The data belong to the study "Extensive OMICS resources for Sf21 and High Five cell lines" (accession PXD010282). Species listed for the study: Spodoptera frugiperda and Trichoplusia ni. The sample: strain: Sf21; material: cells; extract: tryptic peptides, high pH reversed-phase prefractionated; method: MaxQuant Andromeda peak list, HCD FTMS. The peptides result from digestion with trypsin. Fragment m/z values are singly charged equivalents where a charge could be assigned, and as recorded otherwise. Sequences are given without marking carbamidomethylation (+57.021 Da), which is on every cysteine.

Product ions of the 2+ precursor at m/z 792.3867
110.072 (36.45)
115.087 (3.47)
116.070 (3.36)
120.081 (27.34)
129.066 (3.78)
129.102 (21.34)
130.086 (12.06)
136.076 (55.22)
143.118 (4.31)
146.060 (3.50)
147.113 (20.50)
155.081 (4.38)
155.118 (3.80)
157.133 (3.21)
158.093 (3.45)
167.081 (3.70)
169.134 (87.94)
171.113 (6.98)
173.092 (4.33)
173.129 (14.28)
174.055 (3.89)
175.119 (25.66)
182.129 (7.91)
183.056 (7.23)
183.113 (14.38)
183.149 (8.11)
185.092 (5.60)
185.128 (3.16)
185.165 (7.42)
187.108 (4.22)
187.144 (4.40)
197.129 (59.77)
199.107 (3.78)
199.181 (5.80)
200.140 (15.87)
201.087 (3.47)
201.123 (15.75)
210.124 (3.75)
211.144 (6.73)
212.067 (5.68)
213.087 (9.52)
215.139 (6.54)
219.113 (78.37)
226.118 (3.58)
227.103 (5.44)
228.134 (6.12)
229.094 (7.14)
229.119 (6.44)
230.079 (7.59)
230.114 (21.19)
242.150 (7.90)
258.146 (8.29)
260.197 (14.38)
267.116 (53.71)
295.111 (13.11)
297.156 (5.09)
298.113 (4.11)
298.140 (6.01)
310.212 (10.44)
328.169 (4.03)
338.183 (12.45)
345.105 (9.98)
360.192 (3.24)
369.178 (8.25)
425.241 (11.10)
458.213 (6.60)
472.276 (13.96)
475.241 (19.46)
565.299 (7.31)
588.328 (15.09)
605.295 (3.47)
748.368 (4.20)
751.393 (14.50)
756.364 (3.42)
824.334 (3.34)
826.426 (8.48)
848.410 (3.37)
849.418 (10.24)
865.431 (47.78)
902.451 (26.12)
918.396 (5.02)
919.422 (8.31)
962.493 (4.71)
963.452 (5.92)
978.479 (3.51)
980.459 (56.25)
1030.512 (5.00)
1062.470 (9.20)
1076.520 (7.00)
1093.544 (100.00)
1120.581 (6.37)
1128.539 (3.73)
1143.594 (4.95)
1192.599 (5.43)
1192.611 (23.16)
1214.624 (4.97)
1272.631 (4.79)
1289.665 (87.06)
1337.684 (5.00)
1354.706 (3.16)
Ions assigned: 175.12 (y1 +R) | 338.18 (y2 +Y) | 475.24 (y3 +H) | 588.33 (y4 +L) | 751.39 (y5 +Y) | 865.43 (y6 +N) | 980.46 (y7 +D) | 1093.54 (y8 +L) | 1192.61 (y9 +V) | 1289.67 (y10 +P) | 295.11 (b2 +YM) | 158.09 (y1-NH3) | 458.21 (y3-NH3) | 848.41 (y6-NH3) | 1076.52 (y8-NH3) | 1272.63 (y10-NH3) | 267.12 (a2) | 169.13 (int(PV-CO)) | 197.13 (int(PV)) | 201.12 (int(LD-CO)) | 229.12 (int(LD)) | 230.08 (int(DN)) | 310.21 (int(PVL)) | 328.17 (int(MPV)) | 425.24 (int(PVLD)) | 110.07 (immonium H) | 136.08 (immonium Y)
Top candidate: YMPVLDNYLHYR (0.99)
Modified residues: none; Calculated mass: 1582.7602 Da; Precursor error: -0.9 ppm; Intensity explained: 56%; Bonds covered: 10 of 11; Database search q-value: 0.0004; Measured neutral mass: 1582.759 Da; Order not fixed by the main ion series: Y1-M2